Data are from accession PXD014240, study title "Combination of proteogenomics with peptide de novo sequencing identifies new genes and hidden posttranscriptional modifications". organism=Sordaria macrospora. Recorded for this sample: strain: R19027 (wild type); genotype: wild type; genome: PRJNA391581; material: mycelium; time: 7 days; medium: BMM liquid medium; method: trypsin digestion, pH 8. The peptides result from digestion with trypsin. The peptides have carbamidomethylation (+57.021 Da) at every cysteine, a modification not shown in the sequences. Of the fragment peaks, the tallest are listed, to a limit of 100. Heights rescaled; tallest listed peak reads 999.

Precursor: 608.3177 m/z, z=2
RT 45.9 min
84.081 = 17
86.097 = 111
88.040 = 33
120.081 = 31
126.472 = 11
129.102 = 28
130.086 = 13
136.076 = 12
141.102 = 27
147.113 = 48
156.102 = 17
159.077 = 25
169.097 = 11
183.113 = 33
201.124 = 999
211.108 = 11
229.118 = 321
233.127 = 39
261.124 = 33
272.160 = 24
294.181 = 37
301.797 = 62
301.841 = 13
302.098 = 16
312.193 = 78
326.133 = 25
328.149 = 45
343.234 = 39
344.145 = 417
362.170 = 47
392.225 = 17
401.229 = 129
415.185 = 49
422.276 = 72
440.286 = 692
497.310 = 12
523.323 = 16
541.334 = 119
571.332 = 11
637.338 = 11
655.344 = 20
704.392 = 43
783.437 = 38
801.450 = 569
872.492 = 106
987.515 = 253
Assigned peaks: 147.11: y1 | 343.23: y3 | 440.29: y4 | 541.33: y5 | 704.39: y6 | 801.45: y7 | 401.23: y7^2+ | 872.49: y8 | 987.52: y9 | 229.12: b2 | 344.15: b3 | 415.19: b4 | 129.10: y1-18 | 130.09: y1-17 | 422.28: y4-18 | 523.32: y5-18 | 783.44: y7-18 | 392.23: y7-18^2+ | 211.11: b2-18 | 326.13: b3-18 | 88.04: a1 | 201.12: a2 | 141.10: AP-28 internal | 169.10: AP internal | 233.13: PY-28 internal | 261.12: PY internal | 294.18: PPV internal | 362.17: PYT internal | 655.34: PYTPPV internal | 84.08: immonium K-17 | 86.10: immonium L/I | 136.08: immonium Y
ID: DIDAPYTPPVK
Posterior probability: 0.99
Calculated monoisotopic mass: 1214.6183 Da
Precursor mass error: +2.1 ppm
Bond coverage: 8 of 10
Organism: Sordaria macrospora
Measured neutral mass: 1214.621 Da
Residues the ladder does not order: D1-I2, P9-V10